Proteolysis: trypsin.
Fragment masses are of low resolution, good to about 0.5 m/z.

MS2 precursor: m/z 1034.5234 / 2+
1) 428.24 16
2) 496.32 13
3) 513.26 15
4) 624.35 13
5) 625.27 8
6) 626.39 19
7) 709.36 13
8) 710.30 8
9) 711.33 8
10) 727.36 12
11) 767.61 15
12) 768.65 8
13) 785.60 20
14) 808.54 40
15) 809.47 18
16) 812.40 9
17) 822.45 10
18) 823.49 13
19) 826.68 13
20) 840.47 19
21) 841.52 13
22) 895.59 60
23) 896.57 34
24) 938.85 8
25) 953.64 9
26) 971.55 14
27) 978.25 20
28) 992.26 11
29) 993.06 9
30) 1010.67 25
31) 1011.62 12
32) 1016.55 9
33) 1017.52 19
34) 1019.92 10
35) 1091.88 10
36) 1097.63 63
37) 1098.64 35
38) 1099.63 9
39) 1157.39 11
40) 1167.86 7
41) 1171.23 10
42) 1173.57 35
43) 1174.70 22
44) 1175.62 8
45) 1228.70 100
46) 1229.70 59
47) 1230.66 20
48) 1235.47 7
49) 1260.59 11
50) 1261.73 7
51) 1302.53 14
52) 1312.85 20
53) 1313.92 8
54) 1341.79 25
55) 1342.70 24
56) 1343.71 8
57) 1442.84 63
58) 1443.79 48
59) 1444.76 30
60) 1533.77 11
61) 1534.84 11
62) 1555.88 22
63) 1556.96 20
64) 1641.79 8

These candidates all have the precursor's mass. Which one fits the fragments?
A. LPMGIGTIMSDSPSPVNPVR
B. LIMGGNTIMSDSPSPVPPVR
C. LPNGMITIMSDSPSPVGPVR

(C)
Matched b and y fragment ions: 3 for A, 1 for B and 20 for C.

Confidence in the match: 99%
Assignments:
1228.70  y12
1442.84  y14
1097.63  y11
895.59  y9
1229.70  y12 iso1
1443.79  y14 iso1
808.54  y8
1098.64  y11 iso1
1173.57  b11
896.57  y9 iso1
1444.76  b14
1010.67  y10
1341.79  y13
1342.70  y13 iso1
1555.88  y15
1174.70  b11 iso1
1556.96  y15 iso1
978.25  y19++
626.39  b6
840.47  b8
809.47  y8 iso1
428.24  y4
513.26  b5
971.55  b9
823.49  b8-NH3
709.36  b7-H2O
496.32  b5-NH3
624.35  y6
841.52  b8 iso1
727.36  b7
1011.62  y10 iso1
1260.59  b12
822.45  b8-H2O
953.64  b9-H2O
1261.73  b12 iso1